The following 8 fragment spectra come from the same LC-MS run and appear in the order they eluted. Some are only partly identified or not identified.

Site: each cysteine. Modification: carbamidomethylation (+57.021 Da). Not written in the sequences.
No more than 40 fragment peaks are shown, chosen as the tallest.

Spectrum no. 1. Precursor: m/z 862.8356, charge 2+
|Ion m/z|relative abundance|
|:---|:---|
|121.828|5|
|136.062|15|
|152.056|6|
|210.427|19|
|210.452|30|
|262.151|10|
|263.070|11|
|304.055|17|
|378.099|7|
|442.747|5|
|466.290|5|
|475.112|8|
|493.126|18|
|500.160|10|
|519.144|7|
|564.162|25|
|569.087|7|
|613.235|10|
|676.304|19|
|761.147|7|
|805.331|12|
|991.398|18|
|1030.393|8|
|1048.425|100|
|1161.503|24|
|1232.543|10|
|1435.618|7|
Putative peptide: M[+15.9949]DDDAIGGEEGGNGESR
How sure: high
Theoretical neutral mass: 1723.6591 Da
Protein match: DNA sliding clamp PCNA (PCNA1, A0A125YTT1)
Location: 292-308
Taxon: Toxoplasma gondii
Residues the ladder does not order: M1-D2, G8-E9, G11-E15, S16-R17
Peak labels:
ion	m/z
y2+	262.151
b2+	263.070
b3+	378.099
b4-H2O+	475.112
b4+	493.126
b5-CH4SO+	500.160
b5+	564.162
y7+	676.304
y8+	805.331
y10+	991.398
y11+	1048.425
y12+	1161.503
y13+	1232.543

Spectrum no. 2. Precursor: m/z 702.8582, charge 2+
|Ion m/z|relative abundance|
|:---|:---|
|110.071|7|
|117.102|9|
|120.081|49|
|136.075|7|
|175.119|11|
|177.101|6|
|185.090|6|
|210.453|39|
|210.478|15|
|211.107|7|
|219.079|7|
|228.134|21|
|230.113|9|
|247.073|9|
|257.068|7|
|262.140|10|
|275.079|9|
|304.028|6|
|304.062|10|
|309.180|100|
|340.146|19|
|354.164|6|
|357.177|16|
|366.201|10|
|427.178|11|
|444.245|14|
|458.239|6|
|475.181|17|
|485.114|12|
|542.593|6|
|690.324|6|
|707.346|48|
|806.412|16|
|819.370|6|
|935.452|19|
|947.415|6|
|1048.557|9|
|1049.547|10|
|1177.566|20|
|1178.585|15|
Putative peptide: VQELEVPFNSSR
How sure: high
Theoretical neutral mass: 1403.7045 Da
Protein match: P-type sodium-transporting ATPase4 (TGME49_278660, S8EPT0)
Location: 673-684
Taxon: Toxoplasma gondii
Residues the ladder does not order: V1-Q2, P7-S11
Peak labels:
ion	m/z
imm F	120.081
y1+	175.119
b2-NH3+	211.107
b2+	228.134
b3-NH3+	340.146
b3+	357.177
internal VPFN	458.239
y6-NH3+	690.324
y6+	707.346
y7+	806.412
y8+	935.452
y9+	1048.557
y10+	1177.566

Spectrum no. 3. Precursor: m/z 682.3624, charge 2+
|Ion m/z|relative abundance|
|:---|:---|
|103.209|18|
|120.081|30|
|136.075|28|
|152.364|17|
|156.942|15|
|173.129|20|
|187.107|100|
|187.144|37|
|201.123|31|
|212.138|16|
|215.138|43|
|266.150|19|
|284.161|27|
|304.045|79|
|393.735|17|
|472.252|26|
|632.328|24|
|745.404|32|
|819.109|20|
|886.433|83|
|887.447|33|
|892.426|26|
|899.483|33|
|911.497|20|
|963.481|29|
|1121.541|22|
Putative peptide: LTSVAM[+15.9949]LVEAADK
How sure: fairly high
Theoretical neutral mass: 1362.7065 Da
Protein match: Nuclear factor NF7 (TGME49_248810, S8ES02)
Location: 83-95
Taxon: Toxoplasma gondii
Residues the ladder does not order: L1-T2, S3-V4, A5-M6, V8-K13
Peak labels:
ion	m/z
a2+	187.144
b2+	215.138
b3-H2O+	284.161
y6+	632.328
y7+	745.404
y9-CH4SO+	899.483
y9+	963.481

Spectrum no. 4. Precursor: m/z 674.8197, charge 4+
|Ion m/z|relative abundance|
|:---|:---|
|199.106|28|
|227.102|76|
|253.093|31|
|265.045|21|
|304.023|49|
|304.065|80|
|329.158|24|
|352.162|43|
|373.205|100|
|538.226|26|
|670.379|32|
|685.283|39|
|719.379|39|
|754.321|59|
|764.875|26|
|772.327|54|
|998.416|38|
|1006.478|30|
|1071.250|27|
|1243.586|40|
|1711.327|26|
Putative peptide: DHVEGFSPEVAWVTHYGDSPLPEK
How sure: fairly high
Theoretical neutral mass: 2695.2554 Da
Protein match: proline--tRNA ligase (TGME49_219850, S8G8I1)
Location: 410-433
Taxon: Toxoplasma gondii
Residues the ladder does not order: D1-H2, E4-G5, P8-E9, V10-A11, W12-V13, T14-D18, S19-L21, P22-K24
Peak labels:
ion	m/z
internal PE-CO	199.106
internal PE	227.102
b2+	253.093
b3+	352.162
y3+	373.205
b5+	538.226
y6+	670.379
b6+	685.283
b7-H2O+	754.321
y13++	764.875
b7+	772.327
b9+	998.416
y18++	1006.478
y11+	1243.586

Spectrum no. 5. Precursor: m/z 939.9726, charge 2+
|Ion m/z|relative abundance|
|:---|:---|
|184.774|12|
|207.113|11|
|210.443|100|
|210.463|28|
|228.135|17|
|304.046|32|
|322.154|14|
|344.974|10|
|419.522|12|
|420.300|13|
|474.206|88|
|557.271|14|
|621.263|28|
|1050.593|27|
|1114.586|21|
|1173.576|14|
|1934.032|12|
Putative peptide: VQFNFEPGLLIPSDM[+15.9949]R
How sure: fairly high
Theoretical neutral mass: 1877.9346 Da
Protein match: Uncharacterized protein (TGRH88_078190, A0A7J6K4P1)
Location: 280-295
Taxon: Toxoplasma gondii
Residues the ladder does not order: V1-Q2, F3-E6, P7-I11, P12-D14, M15-R16
Peak labels:
ion	m/z
b2+	228.135
y2+	322.154
y5-CH4SO+	557.271
y5+	621.263
y10-CH4SO+	1050.593
y10+	1114.586

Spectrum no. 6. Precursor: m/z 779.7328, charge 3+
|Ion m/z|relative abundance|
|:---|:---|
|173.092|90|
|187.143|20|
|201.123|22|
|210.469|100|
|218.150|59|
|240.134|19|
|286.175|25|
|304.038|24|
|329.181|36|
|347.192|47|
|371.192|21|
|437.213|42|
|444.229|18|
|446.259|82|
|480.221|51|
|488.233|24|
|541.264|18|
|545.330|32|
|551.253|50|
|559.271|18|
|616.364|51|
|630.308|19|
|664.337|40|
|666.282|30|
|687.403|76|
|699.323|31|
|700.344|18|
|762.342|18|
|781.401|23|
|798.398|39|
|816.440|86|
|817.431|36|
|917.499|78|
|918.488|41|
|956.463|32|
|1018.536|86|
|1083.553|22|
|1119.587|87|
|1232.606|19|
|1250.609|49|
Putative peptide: TALSDAASVASLMTTTEAAVVEAK
How sure: high
Theoretical neutral mass: 2336.1781 Da
Protein match: Heat shock protein HSP60 (HSP60, A0A125YNH2)
Location: 527-550
Taxon: Toxoplasma gondii
Residues the ladder does not order: T1-A2, S4-D5, S8-L12, A23-K24
Peak labels:
ion	m/z
b2+	173.092
y2-NH3+	201.123
y2+	218.150
b3+	286.175
y3-H2O+	329.181
y3+	347.192
internal EAAV	371.192
y4+	446.259
b5+	488.233
b6-H2O+	541.264
y5+	545.330
b6+	559.271
y6+	616.364
b7+	630.308
y7+	687.403
b8-H2O+	699.323
b9-H2O+	798.398
y8+	816.440
y9+	917.499
b11-H2O+	956.463
y10+	1018.536
y11+	1119.587
y12-H2O+	1232.606
y12+	1250.609

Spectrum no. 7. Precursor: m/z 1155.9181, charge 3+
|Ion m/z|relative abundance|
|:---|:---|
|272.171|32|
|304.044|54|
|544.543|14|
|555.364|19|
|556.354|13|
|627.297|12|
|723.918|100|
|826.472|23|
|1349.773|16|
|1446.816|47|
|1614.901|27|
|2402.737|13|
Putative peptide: TLVDLSEWWM[+15.9949]TNSGQSPAPPALELGVDALVPR
How sure: low
Peak labels:
ion	m/z
y2+	272.171
y5+	555.364
y14++	723.918
y8+	826.472
y13+	1349.773
y14+	1446.816
y16+	1614.901

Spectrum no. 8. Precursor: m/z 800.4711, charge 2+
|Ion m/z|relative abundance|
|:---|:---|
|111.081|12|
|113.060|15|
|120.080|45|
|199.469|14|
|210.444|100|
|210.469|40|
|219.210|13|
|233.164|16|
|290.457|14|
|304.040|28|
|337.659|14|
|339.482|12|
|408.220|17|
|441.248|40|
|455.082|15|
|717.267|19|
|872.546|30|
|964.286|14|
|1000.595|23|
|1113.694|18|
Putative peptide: EPFLLQSLADLLIK
How sure: low
Peak labels:
ion	m/z
imm F	120.080
y8+	872.546
y9+	1000.595
y10+	1113.694

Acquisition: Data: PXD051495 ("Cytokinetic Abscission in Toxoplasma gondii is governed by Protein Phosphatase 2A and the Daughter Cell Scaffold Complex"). Organism(s): Toxoplasma gondii. Parasite lysates immunoprecipitated with anti-Ty or anti-myc on protein A beads; iST kit (IP) or urea/trypsin in-solution digestion (input); nanoLC C18 90 min gradient, Q Exactive HF, data-dependent HCD. Protease used: trypsin. Instrument: Q Exactive HF.